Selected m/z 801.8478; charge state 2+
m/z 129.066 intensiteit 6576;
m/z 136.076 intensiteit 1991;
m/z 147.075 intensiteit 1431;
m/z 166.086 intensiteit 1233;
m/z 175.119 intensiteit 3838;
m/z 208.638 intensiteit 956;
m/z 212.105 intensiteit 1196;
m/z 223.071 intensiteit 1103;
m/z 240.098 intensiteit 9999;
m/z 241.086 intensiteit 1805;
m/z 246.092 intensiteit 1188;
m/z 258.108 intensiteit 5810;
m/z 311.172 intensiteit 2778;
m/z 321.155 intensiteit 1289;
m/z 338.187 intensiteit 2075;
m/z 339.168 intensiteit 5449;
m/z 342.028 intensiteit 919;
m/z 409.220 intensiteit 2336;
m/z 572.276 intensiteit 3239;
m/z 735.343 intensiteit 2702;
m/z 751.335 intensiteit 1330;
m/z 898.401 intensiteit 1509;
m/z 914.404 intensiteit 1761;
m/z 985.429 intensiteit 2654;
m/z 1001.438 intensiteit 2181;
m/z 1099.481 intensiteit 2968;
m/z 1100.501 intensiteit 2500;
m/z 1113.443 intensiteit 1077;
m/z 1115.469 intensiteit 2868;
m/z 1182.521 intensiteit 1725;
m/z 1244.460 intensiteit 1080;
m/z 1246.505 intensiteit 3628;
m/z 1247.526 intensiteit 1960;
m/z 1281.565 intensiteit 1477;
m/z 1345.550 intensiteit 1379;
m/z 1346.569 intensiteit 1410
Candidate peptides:
* EQVM(ox)NSYYYAYR (near certain)
Modified residues: oxidation on M4
Chemical formula: C72H99N17O23S
Theoretical neutral mass: 1601.6820 Da
Share of listed intensity explained: 61%
Bonds covered: 10 of 11
Source protein: Large ribosomal subunit protein bL20 (rplT, Q04KW7)
Protein's organism: Streptococcus pneumoniae
Precursor neutral mass: 1601.681 Da
Order not fixed by the main ion series: E1-Q2
Fragment ions:
* 136.076 = imm. Y
* 175.119 = y1
* 240.098 = b2-H2O
* 241.086 = b2-NH3
* 258.108 = b2
* 321.155 = y2-NH3
* 338.187 = y2
* 339.168 = b3-H2O
* 409.220 = y3
* 572.276 = y4
* 735.343 = y5
* 898.401 = y6
* 985.429 = y7
* 1099.481 = y8
* 1182.521 = y9-CH4SO
* 1246.505 = y9
* 1247.526 = b10-H2O

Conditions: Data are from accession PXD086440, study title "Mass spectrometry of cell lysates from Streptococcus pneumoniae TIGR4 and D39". Species in the dataset: Streptococcus pneumoniae TIGR4 and Streptococcus pneumoniae D39. Cell lysates of Streptococcus pneumoniae strains TIGR4, a TIGR4 prp deletion mutant and D39 were fractionated by size-exclusion chromatography to identify an unknown protease. Protein bands from SDS-PAGE of the collected fractions were excised and identified by LC-MS/MS. The sample: strain: D39; genotype: wild type; material: cell lysate; extract: size-exclusion fractions 4-5, >10 kDa, SDS-PAGE band. The proteins underwent trypsin digestion. Mass spectrometer Q Exactive HF, fragmentation HCD.